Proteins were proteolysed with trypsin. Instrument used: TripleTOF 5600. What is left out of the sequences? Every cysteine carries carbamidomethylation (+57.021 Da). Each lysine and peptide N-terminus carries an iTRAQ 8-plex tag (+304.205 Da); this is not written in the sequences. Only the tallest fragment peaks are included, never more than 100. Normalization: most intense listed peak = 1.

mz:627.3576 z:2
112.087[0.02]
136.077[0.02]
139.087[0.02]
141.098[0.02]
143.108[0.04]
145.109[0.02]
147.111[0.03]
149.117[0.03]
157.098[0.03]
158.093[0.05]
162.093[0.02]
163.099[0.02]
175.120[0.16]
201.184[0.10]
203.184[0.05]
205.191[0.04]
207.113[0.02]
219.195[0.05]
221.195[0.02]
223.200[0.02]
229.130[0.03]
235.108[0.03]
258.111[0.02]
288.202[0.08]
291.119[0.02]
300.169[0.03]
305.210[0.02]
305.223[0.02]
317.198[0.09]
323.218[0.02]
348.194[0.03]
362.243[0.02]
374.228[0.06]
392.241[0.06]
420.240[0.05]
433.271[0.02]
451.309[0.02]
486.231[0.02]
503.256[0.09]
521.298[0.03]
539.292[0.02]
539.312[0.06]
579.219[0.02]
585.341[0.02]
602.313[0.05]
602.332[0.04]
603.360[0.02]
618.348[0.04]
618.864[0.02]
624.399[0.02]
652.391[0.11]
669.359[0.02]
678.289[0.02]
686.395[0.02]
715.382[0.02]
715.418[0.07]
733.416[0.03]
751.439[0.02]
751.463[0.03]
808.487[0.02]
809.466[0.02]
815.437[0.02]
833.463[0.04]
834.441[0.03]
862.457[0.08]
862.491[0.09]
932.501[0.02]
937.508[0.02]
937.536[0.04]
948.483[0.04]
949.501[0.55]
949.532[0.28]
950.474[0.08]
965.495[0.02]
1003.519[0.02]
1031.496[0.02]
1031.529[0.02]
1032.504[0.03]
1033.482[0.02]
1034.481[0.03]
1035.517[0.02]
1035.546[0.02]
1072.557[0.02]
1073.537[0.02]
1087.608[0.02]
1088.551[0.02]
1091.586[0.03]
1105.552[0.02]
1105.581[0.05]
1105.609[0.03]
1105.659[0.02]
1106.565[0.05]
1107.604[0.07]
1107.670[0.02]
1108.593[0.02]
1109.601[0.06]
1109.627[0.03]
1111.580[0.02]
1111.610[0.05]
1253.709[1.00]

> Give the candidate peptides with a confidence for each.
* SFLVGEAAR [99%]

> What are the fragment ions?
112.087	imm(R-NH3)
158.093	y1-NH3
175.120	y1
229.130	y2-NH3
258.111	int GEA
300.169	y3-NH3
317.198	y3
392.241	b1
486.231	y5-NH3
503.256	y5
521.298	b2-H2O
539.312	b2
602.332	y6
618.348	prec-H2O(2+)
624.399	a3
652.391	b3
715.418	y7
751.463	b4
808.487	b5
862.491	y8
937.536	b6

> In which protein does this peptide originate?
Acyl-coenzyme A oxidase (ACOX1, A0ABI8AGI4), residues 215 to 223.